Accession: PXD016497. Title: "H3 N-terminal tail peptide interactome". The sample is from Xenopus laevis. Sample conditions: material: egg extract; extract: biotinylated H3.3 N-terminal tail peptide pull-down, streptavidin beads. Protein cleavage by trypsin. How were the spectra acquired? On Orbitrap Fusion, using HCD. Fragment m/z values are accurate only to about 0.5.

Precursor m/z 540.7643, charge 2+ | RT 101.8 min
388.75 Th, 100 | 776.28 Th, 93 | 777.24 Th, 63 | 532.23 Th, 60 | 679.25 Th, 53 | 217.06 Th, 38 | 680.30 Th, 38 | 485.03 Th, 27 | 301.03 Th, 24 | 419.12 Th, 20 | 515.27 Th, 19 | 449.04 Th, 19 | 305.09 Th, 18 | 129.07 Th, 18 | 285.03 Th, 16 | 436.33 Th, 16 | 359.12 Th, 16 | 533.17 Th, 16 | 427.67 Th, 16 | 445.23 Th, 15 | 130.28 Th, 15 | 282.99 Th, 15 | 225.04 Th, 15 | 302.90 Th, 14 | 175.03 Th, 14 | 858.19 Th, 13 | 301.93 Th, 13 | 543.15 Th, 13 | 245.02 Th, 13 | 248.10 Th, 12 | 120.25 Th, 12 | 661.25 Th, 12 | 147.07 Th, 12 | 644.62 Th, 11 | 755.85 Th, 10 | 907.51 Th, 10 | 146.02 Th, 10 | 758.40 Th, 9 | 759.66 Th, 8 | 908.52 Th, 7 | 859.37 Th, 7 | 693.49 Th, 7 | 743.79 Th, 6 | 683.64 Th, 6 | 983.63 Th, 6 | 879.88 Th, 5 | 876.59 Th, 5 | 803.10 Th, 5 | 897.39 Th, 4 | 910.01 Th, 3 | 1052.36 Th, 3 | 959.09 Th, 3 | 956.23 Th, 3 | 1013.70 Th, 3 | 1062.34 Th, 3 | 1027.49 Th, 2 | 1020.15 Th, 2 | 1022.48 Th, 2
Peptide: (ac)-MMPFGGIASK (high)
Precursor mass error: -0.3 ppm | Matched intensity: 47% | Protein: Calpain-1 catalytic subunit (capn11.L, Q6PAF2) | Location: 1-10 | Organism: Xenopus laevis | Measured neutral mass: 1079.514 Da
Peaks accounted for:
  147.07 y1
  532.23 y6
  679.25 y7
  388.75 y8 2+
  907.51 y9
  129.07 y1-H2O
  217.06 y2-NH3
  515.27 y6-NH3
  661.25 y7-H2O
  146.02 a1
  305.09 y3 or b2
  758.40 y8-H2O or b7-H2O
  776.28 y8 or b7
  533.17 y6 iso1
  908.52 y9 iso1